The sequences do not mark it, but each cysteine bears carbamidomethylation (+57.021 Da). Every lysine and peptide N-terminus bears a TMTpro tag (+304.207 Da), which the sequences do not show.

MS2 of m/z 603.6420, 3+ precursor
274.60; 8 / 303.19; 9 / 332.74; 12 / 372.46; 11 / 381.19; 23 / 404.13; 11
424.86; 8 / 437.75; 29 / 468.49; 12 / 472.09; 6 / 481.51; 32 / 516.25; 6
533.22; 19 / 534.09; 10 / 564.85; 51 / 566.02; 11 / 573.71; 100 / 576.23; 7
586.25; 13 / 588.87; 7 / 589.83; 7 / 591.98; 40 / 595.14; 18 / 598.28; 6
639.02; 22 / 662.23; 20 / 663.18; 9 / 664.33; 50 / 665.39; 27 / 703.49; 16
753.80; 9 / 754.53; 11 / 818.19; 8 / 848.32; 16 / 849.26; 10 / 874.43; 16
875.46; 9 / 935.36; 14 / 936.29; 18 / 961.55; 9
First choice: SQGSPLSWEETQR
Confidence in the match: 0.99
Other contenders: none
PTMs: only the fixed ones
Theoretical neutral mass: 1807.9025 Da
Precursor mass error: +0.9 ppm
Intensity explained: 66%
Annotated peaks: 303.19 = y2, 332.74 = b4^2, 404.13 = y3, 424.86 = y6^2, 437.75 = b6^2, 468.49 = y7^2, 472.09 = b7-18^2, 481.51 = b7^2, 533.22 = y4, 573.71 = y9^2, 639.02 = b9^2, 662.23 = y5, 663.18 = y5 M+1, 664.33 = b4, 665.39 = b4 M+1, 703.49 = b10^2, 753.80 = b11^2, 818.19 = b12^2, 848.32 = y6, 849.26 = y6 M+1, 874.43 = b6, 875.46 = b6 M+1, 935.36 = y7, 961.55 = b7

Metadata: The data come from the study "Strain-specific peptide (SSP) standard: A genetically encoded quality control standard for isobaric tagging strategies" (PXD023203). Material from Mus musculus was analysed. Recorded for this sample: material: liver; mixed channels: liver from 8 mouse strains (129S1/SvImJ, A/J, C57BL/6J, CAST/EiJ, NOD/ShiLtJ, NZO/HlLtJ, PWK/PhJ, WSB/EiJ). Proteins were subjected to digestion with trypsin. Fragmentation: CID; instrument: Orbitrap Eclipse. Low-resolution MS/MS; allow 0.5 m/z on fragment masses.